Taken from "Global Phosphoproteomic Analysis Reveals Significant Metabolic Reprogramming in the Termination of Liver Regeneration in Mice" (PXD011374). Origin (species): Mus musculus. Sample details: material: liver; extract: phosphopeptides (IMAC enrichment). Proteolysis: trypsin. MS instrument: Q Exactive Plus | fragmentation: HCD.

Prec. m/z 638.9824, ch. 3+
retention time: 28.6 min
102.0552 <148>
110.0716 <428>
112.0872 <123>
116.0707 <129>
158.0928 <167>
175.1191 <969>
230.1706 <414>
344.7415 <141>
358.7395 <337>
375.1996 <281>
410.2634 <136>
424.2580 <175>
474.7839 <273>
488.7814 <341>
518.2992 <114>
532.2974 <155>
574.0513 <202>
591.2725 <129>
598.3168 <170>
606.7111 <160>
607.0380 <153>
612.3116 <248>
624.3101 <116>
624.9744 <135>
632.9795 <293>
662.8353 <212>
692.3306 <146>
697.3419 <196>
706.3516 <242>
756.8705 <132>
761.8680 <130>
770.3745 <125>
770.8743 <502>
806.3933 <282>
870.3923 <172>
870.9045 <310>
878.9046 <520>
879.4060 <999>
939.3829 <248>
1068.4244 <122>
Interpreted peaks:
102.0552,imm E
112.0872,imm R-NH3
158.0928,y1-NH3
175.1191,y1
230.1706,tag ion
358.7395,b2²⁺
375.1996,y3
424.2580,b3²⁺
488.7814,b4²⁺
532.2974,b5²⁺
591.2725,y5
612.3116,b6²⁺
632.9795,prec-H2O³⁺
662.8353,b7²⁺
697.3419,b8-H2O²⁺
706.3516,b8²⁺
761.8680,b9-H2O²⁺
770.8743,b9²⁺
806.3933,b10²⁺
939.3829,y8
1068.4244,y9
Rank 1: [TMT6plex]-K[TMT6plex]EMESC[Carbamidomethyl]TSEAER
Chance of being right: 99%
Lower-ranked matches: none in contention
Formula: C71[13C]8H133N19[15N]2O29S2
Matched intensity: 56%
Cleavages seen: 10 of 11
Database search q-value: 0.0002
Protein's organism: Mus musculus
Stretches of unproven order: K1-E2